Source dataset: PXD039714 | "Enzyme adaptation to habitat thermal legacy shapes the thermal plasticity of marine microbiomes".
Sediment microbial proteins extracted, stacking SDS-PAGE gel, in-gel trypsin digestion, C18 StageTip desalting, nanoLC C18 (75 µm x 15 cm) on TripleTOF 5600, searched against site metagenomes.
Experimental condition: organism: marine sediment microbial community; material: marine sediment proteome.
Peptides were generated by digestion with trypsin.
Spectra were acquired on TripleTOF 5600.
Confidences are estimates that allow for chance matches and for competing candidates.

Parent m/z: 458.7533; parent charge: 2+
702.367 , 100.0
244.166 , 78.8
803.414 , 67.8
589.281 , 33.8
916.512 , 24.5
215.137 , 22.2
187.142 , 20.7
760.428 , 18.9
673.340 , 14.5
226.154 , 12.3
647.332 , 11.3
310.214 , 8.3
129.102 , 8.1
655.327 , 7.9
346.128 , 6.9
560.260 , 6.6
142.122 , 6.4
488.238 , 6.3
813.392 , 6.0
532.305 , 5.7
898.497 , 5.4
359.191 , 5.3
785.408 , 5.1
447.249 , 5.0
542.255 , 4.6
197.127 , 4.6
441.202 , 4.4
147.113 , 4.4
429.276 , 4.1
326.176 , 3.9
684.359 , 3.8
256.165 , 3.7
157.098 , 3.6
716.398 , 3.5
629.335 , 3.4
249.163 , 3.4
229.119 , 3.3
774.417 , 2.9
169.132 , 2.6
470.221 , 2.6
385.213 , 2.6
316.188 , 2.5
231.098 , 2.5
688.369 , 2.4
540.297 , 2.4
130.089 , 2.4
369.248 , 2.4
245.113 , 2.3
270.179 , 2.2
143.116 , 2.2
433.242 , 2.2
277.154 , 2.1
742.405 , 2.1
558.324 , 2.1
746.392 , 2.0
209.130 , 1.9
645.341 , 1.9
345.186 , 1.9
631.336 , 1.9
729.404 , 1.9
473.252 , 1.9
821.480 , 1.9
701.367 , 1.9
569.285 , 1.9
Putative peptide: ITLTEDPK, 0.55 or LTLTEDPK, 0.20 or ITITEDPK, 0.20
Measured neutral mass: 915.492 Da
Peak annotations, taking the likeliest candidate:
y1-H2O+: 129.102
y1+: 147.113
a2+: 187.142
b2-H2O+: 197.127
b2+: 215.137
y2-H2O+: 226.154
internal TE: 231.098
y2+: 244.166
b3-H2O+: 310.214
internal TLT: 316.188
y3+: 359.191
b4+: 429.276
y4-H2O+: 470.221
y4+: 488.238
b5-H2O+: 540.297
b5+: 558.324
y5+: 589.281
a6+: 645.341
b6-H2O+: 655.327
b6+: 673.340
y6-H2O+: 684.359
y6+: 702.367
y7-H2O+: 785.408
y7+: 803.414